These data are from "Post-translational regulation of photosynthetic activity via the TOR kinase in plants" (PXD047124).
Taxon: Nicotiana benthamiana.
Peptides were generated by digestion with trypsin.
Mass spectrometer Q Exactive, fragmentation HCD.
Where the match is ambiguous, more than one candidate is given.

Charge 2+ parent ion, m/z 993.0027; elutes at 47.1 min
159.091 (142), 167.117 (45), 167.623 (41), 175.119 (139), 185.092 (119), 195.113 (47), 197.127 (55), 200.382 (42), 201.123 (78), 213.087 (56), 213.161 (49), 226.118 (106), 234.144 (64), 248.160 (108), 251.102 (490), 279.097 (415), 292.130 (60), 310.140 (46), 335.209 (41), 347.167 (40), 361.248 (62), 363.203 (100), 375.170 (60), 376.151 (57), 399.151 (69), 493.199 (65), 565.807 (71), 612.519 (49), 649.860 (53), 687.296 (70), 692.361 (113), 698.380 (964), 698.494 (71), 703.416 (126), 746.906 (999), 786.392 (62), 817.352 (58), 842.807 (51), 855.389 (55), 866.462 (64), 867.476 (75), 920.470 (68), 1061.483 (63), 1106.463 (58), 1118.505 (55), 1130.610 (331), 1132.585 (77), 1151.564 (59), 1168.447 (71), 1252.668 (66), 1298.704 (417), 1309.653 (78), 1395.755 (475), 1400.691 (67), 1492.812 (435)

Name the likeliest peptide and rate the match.
DYVDPPPAPLLDMAELTK
Probability correct: 0.99

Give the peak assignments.
int PP-CO (167.12), int DP-CO (185.09), int PP (195.11), int DP (213.09), y2 (248.16), a2 (251.10), b2 (279.10), int DPP (310.14), y3 (361.25), int PPPA (363.20), b4 (493.20), y10(2+) (565.81), y12(2+) (649.86), b6 (687.30), y6 (692.36), y13(2+) (698.38), y14(2+) (746.91), b8 (855.39), y8 (920.47), y10 (1130.61), y12 (1298.70), y13 (1395.76), y14 (1492.81)

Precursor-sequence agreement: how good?
The deviation from the calculated m/z of 993.0004 is +2.3 ppm.

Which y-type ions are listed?
y2, y3, y6, y8, y10, y12, y13 and y14.

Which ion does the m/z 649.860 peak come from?
m/z 649.860 is labelled y12(2+), which refers to the last 12 residues (PAPLLDMAELTK), charge 2+.

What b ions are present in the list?
b2, b4, b6 and b8.